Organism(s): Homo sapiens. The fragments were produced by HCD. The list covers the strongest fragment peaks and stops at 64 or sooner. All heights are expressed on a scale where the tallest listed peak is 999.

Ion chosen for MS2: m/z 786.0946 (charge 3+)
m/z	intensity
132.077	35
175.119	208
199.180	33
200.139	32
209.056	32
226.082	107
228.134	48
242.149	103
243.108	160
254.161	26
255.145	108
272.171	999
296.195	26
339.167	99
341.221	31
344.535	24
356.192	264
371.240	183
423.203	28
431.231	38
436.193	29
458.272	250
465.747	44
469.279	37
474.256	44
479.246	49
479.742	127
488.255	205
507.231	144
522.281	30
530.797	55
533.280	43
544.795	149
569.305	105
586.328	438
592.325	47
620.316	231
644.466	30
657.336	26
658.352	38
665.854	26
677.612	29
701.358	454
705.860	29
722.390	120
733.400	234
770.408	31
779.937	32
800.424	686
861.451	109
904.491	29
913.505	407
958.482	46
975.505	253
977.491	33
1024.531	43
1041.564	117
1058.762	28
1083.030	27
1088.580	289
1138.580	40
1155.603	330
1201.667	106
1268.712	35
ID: SPNHAIIQNLINQLVDQSVPR (confident)
Formula: C102H170N32O32 | Calculated monoisotopic mass: 2355.2659 Da | Matched intensity: 90% | Bonds covered: 17 of 20 | Protein: Bone morphogenetic protein 15 (BMP15, O95972) | Position in protein: 334-354 | Observed mass: 2355.262 Da
Peak annotations:
132.077	35	n/a
175.119	208	y1
199.180	33	n/a
200.139	32	internal-NL-CO
209.056	32	n/a
226.082	107	n/a
228.134	48	internal-NL
242.149	103	internal-IQ
243.108	160	internal-QN
254.161	26	y2-H2O
255.145	108	y2-NH3
272.171	999	y2
296.195	26	n/a
339.167	99	n/a
341.221	31	internal-NLI
344.535	24	n/a
356.192	264	internal-IQN
371.240	183	y3
423.203	28	n/a
431.231	38	b8^2+
436.193	29	b4
458.272	250	y4
465.747	44	n/a
469.279	37	internal-IIQN
474.256	44	n/a
479.246	49	b9-H2O^2+
479.742	127	b9-NH3^2+
488.255	205	b9^2+
507.231	144	b5
522.281	30	n/a
530.797	55	n/a
533.280	43	internal-PNHAI
544.795	149	b10^2+
569.305	105	y5-NH3
586.328	438	y5
592.325	47	b11-H2O^2+
620.316	231	b6
644.466	30	n/a
657.336	26	n/a
658.352	38	b12^2+
665.854	26	n/a
677.612	29	n/a
701.358	454	y6
705.860	29	n/a
722.390	120	b13^2+
733.400	234	b7
770.408	31	b14-NH3^2+
779.937	32	n/a
800.424	686	y7
861.451	109	b8
904.491	29	n/a
913.505	407	y8
958.482	46	b9-NH3
975.505	253	b9
977.491	33	n/a
1024.531	43	y9-NH3
1041.564	117	y9
1058.762	28	n/a
1083.030	27	n/a
1088.580	289	b10
1138.580	40	y10-NH3
1155.603	330	y10
1201.667	106	b11
1268.712	35	y11